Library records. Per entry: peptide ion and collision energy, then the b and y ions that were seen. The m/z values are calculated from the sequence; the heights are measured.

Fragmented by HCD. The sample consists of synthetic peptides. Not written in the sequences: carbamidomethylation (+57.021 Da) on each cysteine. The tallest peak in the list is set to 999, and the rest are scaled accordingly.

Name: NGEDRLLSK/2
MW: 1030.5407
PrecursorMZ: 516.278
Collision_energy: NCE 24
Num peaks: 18
147.113 420 y1
172.072 150 b2
234.145 759 y2
301.114 160 b3
347.229 120 y3
416.141 210 b4
430.745 100 y7++
443.225 60 b8++
459.256 470 y8++
460.313 40 y4
572.242 50 b5
616.414 300 y5
685.326 100 b6
731.441 310 y6
798.410 999 b7
860.484 120 y7
885.442 629 b8
917.505 160 y8

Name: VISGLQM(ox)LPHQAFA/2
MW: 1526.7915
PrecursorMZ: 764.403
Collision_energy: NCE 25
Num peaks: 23
213.160 619 b2
237.123 240 y2
300.192 200 b3
357.213 260 b4
470.297 180 b5
529.758 110 y9++
573.278 170 y5
598.356 140 b6
610.826 120 b11++
614.811 110 y11++
646.345 380 b12++
658.327 999 y12++
670.331 979 y6
714.869 100 y13++
719.879 280 b13++
745.391 180 b7
783.415 280 y7
858.475 220 b8
930.450 390 y8
1058.509 360 y9
1171.593 100 y10
1228.614 210 y11
1315.646 589 y12

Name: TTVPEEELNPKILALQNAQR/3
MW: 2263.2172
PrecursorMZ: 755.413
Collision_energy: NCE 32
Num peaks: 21
175.119 45 y1
203.103 225 b2
374.215 22 y3
488.258 56 y4
616.316 101 y5
626.380 79 y11++
683.402 45 y12++
729.400 123 y6
739.944 45 y13++
800.437 157 y7
804.465 56 y14++
868.986 135 y15++
913.521 247 y8
933.508 112 y16++
982.034 999 y17++
1026.605 135 y9
1031.568 90 y18++
1154.700 34 y10
1251.753 258 y11
1365.796 79 y12
1478.880 11 y13

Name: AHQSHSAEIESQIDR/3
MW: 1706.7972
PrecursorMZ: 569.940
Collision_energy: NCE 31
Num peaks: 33
175.119 210 y1
209.103 470 b2
281.130 150 b5++
290.146 110 y2
309.664 20 y5++
324.646 320 b6++
337.162 110 b3
360.165 220 b7++
403.230 200 y3
424.194 30 b4
424.686 999 b8++
430.727 30 y7++
481.228 160 b9++
531.289 160 y4
545.749 150 b10++
561.253 70 b5
589.265 40 b11++
618.321 789 y5
642.813 90 y11++
648.285 50 b6
653.295 10 b12++
686.329 50 y12++
719.322 70 b7
747.363 809 y6
750.358 90 y13++
818.887 20 y14++
848.365 380 b8
860.447 350 y7
961.449 70 b9
989.490 230 y8
1060.527 140 y9
1090.491 20 b10
1147.559 100 y10

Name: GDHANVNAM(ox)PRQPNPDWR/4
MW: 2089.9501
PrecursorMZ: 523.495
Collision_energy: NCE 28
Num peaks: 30
175.119 20 y1
287.143 230 y4++
297.635 10 b6++
310.115 30 b3
344.164 20 y5++
354.657 60 b7++
361.198 470 y2
381.152 40 b4
389.200 30 y9+++
390.175 140 b8++
392.690 30 y6++
436.535 10 b12+++
463.693 50 b9++
476.225 70 y3
495.195 90 b5
573.278 480 y4
583.297 999 y9++
590.270 30 b11++
594.263 120 b6
640.308 20 y16+++
654.299 230 b12++
656.814 130 y10++
692.333 150 y11++
702.826 10 b13++
708.306 90 b7
749.354 50 y12++
759.847 80 b14++
779.343 190 b8
784.374 20 y6
926.378 20 b9

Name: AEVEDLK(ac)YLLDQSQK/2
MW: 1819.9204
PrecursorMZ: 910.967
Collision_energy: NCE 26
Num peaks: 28
147.113 90 y1
201.087 450 b2
275.171 70 y2
300.155 270 b3
362.203 270 y3
429.198 150 b4
490.262 250 y4
544.225 210 b5
582.817 20 y9++
605.289 669 y5
657.309 220 b6
718.373 599 y6
761.393 20 y12++
810.928 50 y13++
827.415 230 b7
831.457 569 y7
875.449 20 y14++
990.478 140 b8
994.520 999 y8
1103.562 100 b9
1164.626 529 y9
1216.646 40 b10
1277.710 160 y10
1331.673 10 b11
1392.737 250 y11
1459.731 10 b12
1521.780 150 y12
1620.848 40 y13

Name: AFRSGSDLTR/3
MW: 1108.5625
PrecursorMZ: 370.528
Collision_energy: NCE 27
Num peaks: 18
175.119 270 y1
195.129 50 y3++
219.113 20 b2
260.137 20 b5++
276.167 999 y2
361.167 90 b7++
375.214 80 b3
389.251 779 y3
446.236 330 y8++
462.246 50 b4
504.278 450 y4
519.267 210 b5
519.770 899 y9++
591.310 100 y5
606.299 160 b6
648.331 20 y6
721.326 509 b7
735.363 50 y7

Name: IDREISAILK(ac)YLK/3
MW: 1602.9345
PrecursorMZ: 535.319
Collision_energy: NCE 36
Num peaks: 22
147.113 240 y1
229.118 10 b2
260.197 170 y2
353.729 70 y5++
357.693 20 b6++
385.219 50 b3
393.211 10 b7++
410.271 20 y6++
423.260 390 y3
514.262 220 b4
593.366 649 y4
627.346 140 b5
706.450 909 y5
714.378 260 b6
745.932 100 y12++
785.415 999 b7
819.534 220 y6
890.571 120 y7
898.499 290 b8
977.603 60 y8
1011.583 30 b9
1181.689 20 b10

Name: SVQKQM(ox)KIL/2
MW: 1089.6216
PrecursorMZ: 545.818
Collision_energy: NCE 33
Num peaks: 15
132.102 97 y1
187.108 999 b2
245.186 322 y2
315.166 290 b3
373.281 161 y3
423.729 226 b7++
452.768 226 y7++
480.271 806 b8++
520.316 64 y4
571.320 226 b5
648.375 129 y5
718.355 290 b6
776.470 419 y6
846.450 419 b7
904.528 322 y7